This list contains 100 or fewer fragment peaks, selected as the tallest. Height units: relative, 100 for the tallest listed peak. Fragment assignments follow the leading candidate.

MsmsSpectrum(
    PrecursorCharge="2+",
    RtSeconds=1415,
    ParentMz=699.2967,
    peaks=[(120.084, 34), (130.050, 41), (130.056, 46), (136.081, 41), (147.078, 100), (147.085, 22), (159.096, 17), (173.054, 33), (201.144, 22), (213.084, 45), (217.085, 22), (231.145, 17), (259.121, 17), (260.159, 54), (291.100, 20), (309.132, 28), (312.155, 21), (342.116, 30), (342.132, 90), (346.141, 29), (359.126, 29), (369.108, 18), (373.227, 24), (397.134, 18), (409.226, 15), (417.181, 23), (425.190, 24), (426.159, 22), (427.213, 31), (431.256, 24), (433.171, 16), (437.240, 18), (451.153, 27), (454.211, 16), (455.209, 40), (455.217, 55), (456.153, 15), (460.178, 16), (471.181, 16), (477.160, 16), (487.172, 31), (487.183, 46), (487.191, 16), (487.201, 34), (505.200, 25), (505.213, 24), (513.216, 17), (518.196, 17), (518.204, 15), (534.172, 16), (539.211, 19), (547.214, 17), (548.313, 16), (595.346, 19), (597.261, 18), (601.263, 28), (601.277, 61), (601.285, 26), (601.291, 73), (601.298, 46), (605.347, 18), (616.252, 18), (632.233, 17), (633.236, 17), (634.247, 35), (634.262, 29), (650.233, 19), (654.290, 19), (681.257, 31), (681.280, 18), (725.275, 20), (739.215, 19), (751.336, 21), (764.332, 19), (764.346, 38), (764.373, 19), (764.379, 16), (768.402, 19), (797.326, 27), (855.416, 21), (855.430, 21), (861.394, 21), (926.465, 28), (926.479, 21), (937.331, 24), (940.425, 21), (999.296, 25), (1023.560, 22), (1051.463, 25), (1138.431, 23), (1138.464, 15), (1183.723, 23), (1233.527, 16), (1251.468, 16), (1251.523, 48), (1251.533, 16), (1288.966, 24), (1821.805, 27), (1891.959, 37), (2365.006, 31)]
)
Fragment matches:
147.078 → y1
260.159 → y2
601.285 → y5
764.346 → y6
173.054 → b2
359.126 → b4
487.183 → b6
634.247 → b7
797.326 → b8
1138.431 → b11
1251.523 → b12
130.050 → y1-NH3
487.201 → y4-NH3
1233.527 → b12-H2O
342.132 → internal-PDE
455.217 → internal-PDEI
Assignment: DGADGAFYPDEIQ
Estimated confidence: confident, 99%
Mods: none | Formula: C61H84N14O24 | Theoretical neutral mass: 1396.5783 Da | Precursor mass error: +0.4 ppm | Intensity explained: 26% | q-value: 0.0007 | Species: Homo sapiens | Observed mass: 1396.579 Da | Order not shown by the fragments: D1-G2, A3-D4, G5-A6, P9-E11

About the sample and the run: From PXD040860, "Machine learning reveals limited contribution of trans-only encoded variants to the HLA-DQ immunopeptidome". This sample is of Homo sapiens origin. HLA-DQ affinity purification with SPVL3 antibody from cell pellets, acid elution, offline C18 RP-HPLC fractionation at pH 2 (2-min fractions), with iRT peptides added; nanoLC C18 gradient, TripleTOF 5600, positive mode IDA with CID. Conditions of this sample: run type: fraction series; strain: IHW09084; material: HLA-homozygous B lymphoblastoid cells; medium: RPMI with 15% fetal bovine serum and sodium pyruvate; extract: HLA-DQ-bound peptides (SPVL3 antibody affinity eluate); fraction: RP-HPLC fraction 21. Enzyme: none (no digestion step). Recorded on TripleTOF 5600.